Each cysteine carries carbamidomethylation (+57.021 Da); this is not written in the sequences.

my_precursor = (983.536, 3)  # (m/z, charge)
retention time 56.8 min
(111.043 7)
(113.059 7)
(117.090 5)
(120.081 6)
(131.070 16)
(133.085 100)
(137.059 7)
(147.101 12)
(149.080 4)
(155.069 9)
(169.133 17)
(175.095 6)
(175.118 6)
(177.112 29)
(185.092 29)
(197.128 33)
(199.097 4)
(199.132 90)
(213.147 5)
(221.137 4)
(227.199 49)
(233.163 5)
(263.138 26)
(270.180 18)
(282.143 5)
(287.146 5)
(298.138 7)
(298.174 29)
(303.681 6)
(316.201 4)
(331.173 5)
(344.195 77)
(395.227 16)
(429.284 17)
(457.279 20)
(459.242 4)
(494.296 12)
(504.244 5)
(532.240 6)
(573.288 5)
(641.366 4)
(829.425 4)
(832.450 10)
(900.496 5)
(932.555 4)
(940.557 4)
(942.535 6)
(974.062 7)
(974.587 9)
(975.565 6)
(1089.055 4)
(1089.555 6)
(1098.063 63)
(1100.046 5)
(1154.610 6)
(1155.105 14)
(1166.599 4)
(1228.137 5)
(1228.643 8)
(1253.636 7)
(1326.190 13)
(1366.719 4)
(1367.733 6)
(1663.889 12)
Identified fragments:
175.118: y1
459.242: y3
573.288: y4
287.146: y4++
900.496: y7
1166.599: y9
1253.636: y10
1366.719: y11
1663.889: y14
832.450: y14++
1098.063: y19++
1154.610: y20++
1228.137: y21++
1326.190: y23++
185.092: b2
298.174: b3
395.227: b4
494.296: b5
641.366: b6
1089.055: y19-H2O++
1089.555: y19-NH3++
270.180: a3
298.138: internal-PAE
344.195: internal-PVF
457.279: internal-LPVF
532.240: internal-PAESF
120.081: imm(F)
1155.105: y20++ iso1
1228.643: y21++ iso1
1367.733: y11 iso1
Call: [+42.0106]-AALPVFIPAESFPSILSHETLINHFR
Conf.: 90%
Chemical formula: C139H210N34O37
Share of listed intensity explained: 44%
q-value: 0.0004
Order not fixed by the main ion series: A1-A2, P8-F12, P13-I15, H18-E19, T20-I22, H24-F25

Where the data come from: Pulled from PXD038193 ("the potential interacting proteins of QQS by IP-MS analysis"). Sample: Arabidopsis thaliana. Conditions of this sample: material: anthers; time: flower stage 12-15; genotype: wild type; extract: anti-FLAG immunoprecipitation. Protease used: trypsin. Fragmentation: HCD; instrument: LTQ.